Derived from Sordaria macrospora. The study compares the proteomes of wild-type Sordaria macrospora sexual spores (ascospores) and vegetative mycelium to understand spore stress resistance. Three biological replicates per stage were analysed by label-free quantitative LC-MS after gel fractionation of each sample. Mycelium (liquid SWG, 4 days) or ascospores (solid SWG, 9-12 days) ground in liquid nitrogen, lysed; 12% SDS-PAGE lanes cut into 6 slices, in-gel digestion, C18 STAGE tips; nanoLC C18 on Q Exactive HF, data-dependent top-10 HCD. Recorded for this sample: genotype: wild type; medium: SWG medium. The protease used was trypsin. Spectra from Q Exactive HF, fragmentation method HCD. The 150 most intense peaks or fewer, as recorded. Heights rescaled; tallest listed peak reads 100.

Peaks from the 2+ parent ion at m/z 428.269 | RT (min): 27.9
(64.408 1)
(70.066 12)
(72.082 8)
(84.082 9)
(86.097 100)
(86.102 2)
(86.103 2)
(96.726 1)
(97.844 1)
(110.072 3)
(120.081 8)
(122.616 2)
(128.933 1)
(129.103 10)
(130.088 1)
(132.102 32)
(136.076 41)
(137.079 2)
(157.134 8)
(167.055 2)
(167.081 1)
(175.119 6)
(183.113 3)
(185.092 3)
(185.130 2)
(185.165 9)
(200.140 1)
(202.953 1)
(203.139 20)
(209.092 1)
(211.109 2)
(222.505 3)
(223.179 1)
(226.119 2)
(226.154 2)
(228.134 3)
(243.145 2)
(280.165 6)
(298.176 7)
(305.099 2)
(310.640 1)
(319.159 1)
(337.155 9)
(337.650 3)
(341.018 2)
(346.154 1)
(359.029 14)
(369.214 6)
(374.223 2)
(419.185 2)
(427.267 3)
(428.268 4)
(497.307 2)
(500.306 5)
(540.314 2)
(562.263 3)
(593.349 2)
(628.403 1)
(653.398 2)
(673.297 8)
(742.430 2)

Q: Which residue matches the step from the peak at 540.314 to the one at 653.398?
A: The gap equals 113.084 and corresponds to leucine or isoleucine (L/I), which has a residue mass of 113.084.

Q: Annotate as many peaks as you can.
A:
  132.102 y1
  203.139 y2
  500.306 y5
  628.403 y6
  228.134 b2
  540.314 b5
  653.398 b6
  185.130 y2-H2O
  211.109 b2-NH3
  200.140 a2
  428.268 prec 2+
  167.081 int. PS-H2O
  185.092 int. PS
  226.154 int. KP
  243.145 int. NK
  280.165 int. PSI-H2O
  298.176 int. PSI
  369.214 int. PSIA
  70.066 immonium P
  84.082 immonium K-NH3
  86.097 immonium L/I

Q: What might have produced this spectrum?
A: LNKPSIAL
P(correct): 95%

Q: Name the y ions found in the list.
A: y1, y2, y5 and y6.

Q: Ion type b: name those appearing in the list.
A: b2, b5 and b6.

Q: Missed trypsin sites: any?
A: None were missed.

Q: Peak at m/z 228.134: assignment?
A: The identity of the m/z 228.134 peak is b2: the first 2 residues (LN), charge 1+.